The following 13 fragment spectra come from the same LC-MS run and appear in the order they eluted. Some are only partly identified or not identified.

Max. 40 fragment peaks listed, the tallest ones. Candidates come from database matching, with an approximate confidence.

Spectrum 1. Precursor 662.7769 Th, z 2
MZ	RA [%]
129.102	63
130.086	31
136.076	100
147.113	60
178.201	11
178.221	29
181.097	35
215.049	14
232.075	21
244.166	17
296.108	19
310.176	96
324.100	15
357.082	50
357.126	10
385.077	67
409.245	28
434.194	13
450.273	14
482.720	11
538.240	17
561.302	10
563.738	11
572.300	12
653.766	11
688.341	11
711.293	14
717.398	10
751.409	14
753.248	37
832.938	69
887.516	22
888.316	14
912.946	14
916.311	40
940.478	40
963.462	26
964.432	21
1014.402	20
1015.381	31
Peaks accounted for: 147.113: y1; 310.176: y2; 409.245: y3; 572.300: y4; 711.293: y5; 434.194: y7^2; 964.432: y8; 482.720: y8^2; 232.075: b2; 753.248: b7; 916.311: b8; 1015.381: b9; 129.102: y1-H2O; 130.086: y1-NH3; 538.240: y9-H2O^2; 888.316: a8; 653.766: precursor-H2O^2; 136.076: immonium Y
Candidates, best first:
#1 AC(cam)EPGVDYVYK plus an aluminium ion in place of three protons (+23.958 Da), site not determined (confidence 90%)

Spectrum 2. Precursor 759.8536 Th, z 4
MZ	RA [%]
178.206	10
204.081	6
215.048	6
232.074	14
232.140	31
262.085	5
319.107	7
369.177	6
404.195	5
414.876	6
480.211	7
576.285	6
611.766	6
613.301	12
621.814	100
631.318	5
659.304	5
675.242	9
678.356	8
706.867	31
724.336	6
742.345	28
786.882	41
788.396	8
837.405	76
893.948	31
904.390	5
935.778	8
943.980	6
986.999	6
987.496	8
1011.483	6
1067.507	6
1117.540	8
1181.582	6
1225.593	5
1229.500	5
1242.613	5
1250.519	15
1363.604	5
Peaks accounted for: 232.140: y2; 1242.613: y12; 621.814: y12^2; 414.876: y12^3; 678.356: y13^2; 706.867: y14^2; 786.882: y15^2; 837.405: y16^2; 893.948: y17^2; 986.999: y19^2; 1117.540: y21^2; 1181.582: y22^2; 935.778: y26^3; 232.074: b2; 675.242: b6; 904.390: b8; 1250.519: b11; 1363.604: b12; 1225.593: y12-NH3; 613.301: y12-NH3^2; 204.081: a2; 262.085: int. TC(cam); 319.107: int. TC(cam)G; 987.496: y19^2 M+1
Candidates, best first:
#1 AC(cam)EDAQKTC(cam)SVITC(cam)GIPVTNGTP(ox)GRDGR (confidence 30%)

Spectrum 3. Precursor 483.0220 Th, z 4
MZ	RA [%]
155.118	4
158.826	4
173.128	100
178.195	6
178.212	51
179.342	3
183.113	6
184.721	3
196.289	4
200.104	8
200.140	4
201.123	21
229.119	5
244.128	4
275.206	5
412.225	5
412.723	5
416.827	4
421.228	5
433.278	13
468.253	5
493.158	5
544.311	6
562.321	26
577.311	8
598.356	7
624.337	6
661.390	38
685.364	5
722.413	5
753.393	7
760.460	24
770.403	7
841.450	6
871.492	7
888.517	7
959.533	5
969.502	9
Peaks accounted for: none made
Candidates, best first: none found

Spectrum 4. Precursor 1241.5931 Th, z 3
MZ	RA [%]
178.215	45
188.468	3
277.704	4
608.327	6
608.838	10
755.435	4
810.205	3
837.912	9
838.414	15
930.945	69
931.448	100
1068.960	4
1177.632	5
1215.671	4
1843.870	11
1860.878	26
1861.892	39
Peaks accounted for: none made
Candidates, best first: no peptide assigned

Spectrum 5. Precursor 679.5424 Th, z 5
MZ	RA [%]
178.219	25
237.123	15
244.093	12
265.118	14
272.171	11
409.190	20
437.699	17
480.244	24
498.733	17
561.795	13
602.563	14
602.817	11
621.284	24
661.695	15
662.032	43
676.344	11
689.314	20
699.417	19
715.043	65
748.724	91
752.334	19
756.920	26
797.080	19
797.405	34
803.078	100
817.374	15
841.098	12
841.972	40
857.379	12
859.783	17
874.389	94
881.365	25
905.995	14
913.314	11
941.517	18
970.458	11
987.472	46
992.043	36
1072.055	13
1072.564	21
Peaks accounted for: none made
Candidates, best first: no reliable match

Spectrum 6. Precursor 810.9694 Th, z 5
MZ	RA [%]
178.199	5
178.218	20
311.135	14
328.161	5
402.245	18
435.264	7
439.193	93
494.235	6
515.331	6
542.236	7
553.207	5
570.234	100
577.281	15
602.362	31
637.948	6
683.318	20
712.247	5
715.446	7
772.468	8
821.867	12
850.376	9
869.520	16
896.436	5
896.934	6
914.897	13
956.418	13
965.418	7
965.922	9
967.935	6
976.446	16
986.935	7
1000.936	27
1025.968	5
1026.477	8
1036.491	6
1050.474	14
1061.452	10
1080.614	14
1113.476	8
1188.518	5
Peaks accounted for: 402.245: y4; 515.331: y5; 602.362: y6; 715.446: y7; 772.468: y8; 869.520: y9; 435.264: y9^2; 1080.614: y11; 896.436: y18^2; 976.446: y19^2; 577.281: b10^2; 821.867: b14^2; 850.376: b15^2; 914.897: b16^2; 965.418: b17^2; 1000.936: b18^2; 1050.474: b19^2; 967.935: y19-NH3^2; 956.418: b17-H2O^2; 896.934: y18^2 M+1; 965.922: b17^2 M+1
Candidates, best first:
#1 GSPVRQC(cam)RPN(deam)GMWDGETAVC(cam)DNGAGHC(cam)PNPGISLGAVR (confidence 85%)

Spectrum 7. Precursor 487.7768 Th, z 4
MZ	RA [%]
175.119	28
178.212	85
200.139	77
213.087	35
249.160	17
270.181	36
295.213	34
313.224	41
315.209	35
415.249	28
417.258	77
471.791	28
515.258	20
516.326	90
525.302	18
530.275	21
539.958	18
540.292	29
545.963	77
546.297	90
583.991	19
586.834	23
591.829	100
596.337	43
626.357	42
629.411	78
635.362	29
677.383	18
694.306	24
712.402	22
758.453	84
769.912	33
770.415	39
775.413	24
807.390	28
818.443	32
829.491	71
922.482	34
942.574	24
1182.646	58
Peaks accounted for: none made
Candidates, best first: unidentified

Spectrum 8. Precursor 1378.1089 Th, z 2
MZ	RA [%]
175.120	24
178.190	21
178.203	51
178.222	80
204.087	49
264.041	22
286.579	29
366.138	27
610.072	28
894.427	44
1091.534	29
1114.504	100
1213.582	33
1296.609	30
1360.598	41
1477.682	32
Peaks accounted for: 175.120: y1; 894.427: y7; 1114.504: y9; 1213.582: y10; 1360.598: y11
Candidates, best first:
#1 AAQAQGQSC(cam)EYSLM(ox)VGYQC(cam)GQVFR isolated at M+1 (confidence 60%)

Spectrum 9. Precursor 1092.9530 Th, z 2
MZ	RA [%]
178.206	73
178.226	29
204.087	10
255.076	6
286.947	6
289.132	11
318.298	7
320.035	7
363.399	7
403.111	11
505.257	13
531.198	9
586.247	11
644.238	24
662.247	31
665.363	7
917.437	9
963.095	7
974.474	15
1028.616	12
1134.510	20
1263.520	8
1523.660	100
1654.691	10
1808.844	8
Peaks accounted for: 505.257: y4; 917.437: y8; 974.474: y9; 1134.510: y10; 1523.660: y13; 1654.691: y14; 403.111: b3; 531.198: b4; 662.247: b5; 644.238: b5-H2O; 289.132: int. C(cam)K
Candidates, best first:
#1 C(pyrocam)VC(cam)KMPYEC(cam)GPSLDVC(cam)AR (confidence 40%)

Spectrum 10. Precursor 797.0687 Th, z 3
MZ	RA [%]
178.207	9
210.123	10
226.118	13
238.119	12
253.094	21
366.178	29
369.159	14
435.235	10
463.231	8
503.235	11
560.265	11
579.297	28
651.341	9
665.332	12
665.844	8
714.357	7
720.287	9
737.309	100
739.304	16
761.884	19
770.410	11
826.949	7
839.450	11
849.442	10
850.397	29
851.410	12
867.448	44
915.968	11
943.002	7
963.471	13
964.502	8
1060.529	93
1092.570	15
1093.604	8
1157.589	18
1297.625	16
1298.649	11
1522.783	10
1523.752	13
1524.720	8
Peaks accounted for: 737.309: y6; 369.159: y6^2; 850.397: y7; 963.471: y8; 1060.529: y9; 1157.589: y10; 579.297: y10^2; 1297.625: y12; 761.884: y14^2; 253.094: b2; 366.178: b3; 503.235: b4; 560.265: b5; 867.448: b8; 964.502: b9; 1092.570: b10; 665.332: b13^2; 770.410: b15^2; 826.949: b16^2; 720.287: y6-NH3; 849.442: b8-H2O; 1522.783: b15-NH3; 839.450: a8; 226.118: int. PQ; 238.119: int. GT(-h2o)P; 463.231: int. PQGT(-h2o)P
Candidates, best first:
#1 DHLHGPPLPQGT(-h2o)PPLLPMSC(cam)SR (confidence 85%)

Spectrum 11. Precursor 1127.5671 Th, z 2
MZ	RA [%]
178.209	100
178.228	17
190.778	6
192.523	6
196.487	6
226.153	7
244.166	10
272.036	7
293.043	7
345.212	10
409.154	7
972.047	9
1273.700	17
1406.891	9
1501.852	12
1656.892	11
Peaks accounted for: 244.166: y2; 345.212: y3; 1273.700: y11; 409.154: b3; 226.153: y2-H2O
Candidates, best first:
#1 NMYGMGVQVTQTLKLEDTPK isolated at M+1 (confidence 90%)

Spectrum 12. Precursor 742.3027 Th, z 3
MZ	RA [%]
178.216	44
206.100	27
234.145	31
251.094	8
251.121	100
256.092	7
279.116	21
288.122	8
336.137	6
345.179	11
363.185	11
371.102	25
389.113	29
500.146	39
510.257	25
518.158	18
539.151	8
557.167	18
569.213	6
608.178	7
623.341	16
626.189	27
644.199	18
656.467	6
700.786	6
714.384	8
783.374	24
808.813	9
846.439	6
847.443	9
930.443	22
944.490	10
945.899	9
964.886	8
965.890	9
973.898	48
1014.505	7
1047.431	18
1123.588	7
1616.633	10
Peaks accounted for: 234.145: y2; 363.185: y3; 510.257: y4; 623.341: y5; 783.374: y6; 930.443: y7; 1616.633: y13; 808.813: y13^2; 973.898: y17^2; 1047.431: y18^2; 279.116: b2; 336.137: b3; 345.179: y3-H2O; 964.886: y17-H2O^2; 251.121: a2
Candidates, best first:
#1 MFGSSVTDC(cam)SSNFC(cam)LFESK + a sodium ion in place of a proton (+21.982 Da) (site open) (confidence 90%)

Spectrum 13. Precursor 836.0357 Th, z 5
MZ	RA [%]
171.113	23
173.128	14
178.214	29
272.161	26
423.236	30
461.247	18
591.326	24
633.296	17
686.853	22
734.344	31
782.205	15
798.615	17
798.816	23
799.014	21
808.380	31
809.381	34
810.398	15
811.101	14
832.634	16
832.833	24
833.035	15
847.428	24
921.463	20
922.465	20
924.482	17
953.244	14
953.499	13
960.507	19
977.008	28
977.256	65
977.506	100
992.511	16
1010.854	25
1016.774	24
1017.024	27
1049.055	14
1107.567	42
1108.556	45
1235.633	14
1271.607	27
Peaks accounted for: 461.247: y4; 633.296: y6; 734.344: y7; 847.428: y8; 960.507: y9; 1107.567: y10; 1235.633: y11; 686.853: y12^2; 992.511: y18^2; 1049.055: y19^2; 171.113: b2; 272.161: b3; 922.465: b17^2; 832.634: precursor-NH3^5; 832.833: precursor-NH3^5 M+1; 833.035: precursor-NH3^5 M+2
Candidates, best first:
#1 LGTPDFQLFKN(deam)GVAQEPVHLDSPAIKHQFLLTGDTQGR (confidence 65%)

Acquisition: Sample origin: Macaca mulatta. Recorded for this sample: material: depleted plasma; health: cortical injury of primary motor cortex; time: 14 days after injury (before second infusion). Proteins were digested with trypsin. Spectra from Orbitrap Fusion Lumos, fragmentation method HCD.